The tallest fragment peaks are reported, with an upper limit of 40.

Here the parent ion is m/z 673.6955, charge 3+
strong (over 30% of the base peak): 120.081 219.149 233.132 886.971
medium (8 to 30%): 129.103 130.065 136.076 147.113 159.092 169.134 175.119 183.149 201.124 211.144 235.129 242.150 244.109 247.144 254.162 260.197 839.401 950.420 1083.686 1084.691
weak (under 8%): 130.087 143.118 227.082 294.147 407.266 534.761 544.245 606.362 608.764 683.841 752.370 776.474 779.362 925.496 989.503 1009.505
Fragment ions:
- y1 +K, 147.113
- y2 +L, 260.197
- y3 +F, 407.266
- y5 +AQ, 606.362
- y7 +AV, 776.474
- y15 2+, 886.971
- b2 +VF, 247.144
- y1-H2O, 129.103
- y1-NH3, 130.087
- a2, 219.149
- int AVA, 242.150
- int PR, 254.162
- imm. F, 120.081
- imm. Y, 136.076
Peptide: VFPRPPYQEEAVAQFLK
Certainty: high
Modifications: none | Formula: C96H143N23O25 | Error: +1.1 ppm | Share of listed intensity explained: 54% | Neutral mass: 2018.065 Da | Cleavage: one end was not made by the enzyme | Stretches of unproven order: V1-F2, P3-E10, A11-V12, A13-Q14

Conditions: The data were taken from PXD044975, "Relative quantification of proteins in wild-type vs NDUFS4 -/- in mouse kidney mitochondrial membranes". Sample: Mus musculus. The sample: material: kidney mitochondrial membranes; genotype: wild type; health: healthy; time: age 4-5 weeks. Proteins were digested with trypsin. Setup: Q Exactive HF, HCD.